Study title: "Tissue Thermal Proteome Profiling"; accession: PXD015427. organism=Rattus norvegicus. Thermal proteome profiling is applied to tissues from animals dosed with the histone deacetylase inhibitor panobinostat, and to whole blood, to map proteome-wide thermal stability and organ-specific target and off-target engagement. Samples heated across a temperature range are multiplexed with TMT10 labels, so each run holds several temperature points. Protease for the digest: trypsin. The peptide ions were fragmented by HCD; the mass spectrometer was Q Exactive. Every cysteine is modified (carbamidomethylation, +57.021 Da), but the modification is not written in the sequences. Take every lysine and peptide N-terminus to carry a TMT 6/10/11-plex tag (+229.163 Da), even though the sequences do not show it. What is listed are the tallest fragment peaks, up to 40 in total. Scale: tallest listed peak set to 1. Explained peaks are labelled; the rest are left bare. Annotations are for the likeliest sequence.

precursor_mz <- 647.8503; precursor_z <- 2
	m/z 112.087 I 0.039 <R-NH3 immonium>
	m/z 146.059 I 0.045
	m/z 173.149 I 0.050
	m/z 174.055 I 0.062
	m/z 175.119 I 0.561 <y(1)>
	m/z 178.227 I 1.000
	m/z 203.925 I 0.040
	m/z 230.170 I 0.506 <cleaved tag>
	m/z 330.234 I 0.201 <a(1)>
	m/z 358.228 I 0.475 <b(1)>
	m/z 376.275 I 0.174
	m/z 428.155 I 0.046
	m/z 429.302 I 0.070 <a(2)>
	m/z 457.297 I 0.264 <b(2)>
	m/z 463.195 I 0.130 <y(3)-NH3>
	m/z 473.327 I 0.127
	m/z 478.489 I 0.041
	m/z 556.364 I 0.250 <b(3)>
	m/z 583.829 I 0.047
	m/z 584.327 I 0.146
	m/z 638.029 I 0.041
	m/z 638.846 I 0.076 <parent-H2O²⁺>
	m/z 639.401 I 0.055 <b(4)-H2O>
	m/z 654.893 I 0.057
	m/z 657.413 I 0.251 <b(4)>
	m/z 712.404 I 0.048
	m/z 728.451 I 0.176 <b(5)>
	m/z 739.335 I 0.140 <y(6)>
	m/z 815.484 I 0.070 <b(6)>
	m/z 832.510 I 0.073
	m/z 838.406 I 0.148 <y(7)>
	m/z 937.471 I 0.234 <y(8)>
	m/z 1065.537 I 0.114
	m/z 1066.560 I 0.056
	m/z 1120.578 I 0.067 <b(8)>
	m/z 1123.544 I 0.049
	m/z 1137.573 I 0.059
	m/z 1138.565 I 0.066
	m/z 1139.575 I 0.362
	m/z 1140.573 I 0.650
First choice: QVVTASW[Trp->Kynurenin]DR (confidence 90%)
Calculated mass: 1293.6880 Da | Error: -1.5 ppm | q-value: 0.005 | Protein match: WD repeat-containing protein 37 (Wdr37, A0ABK0LE87) | Protein positions: 297-305 | Species: Rattus norvegicus | Order not shown by the fragments: W7-D8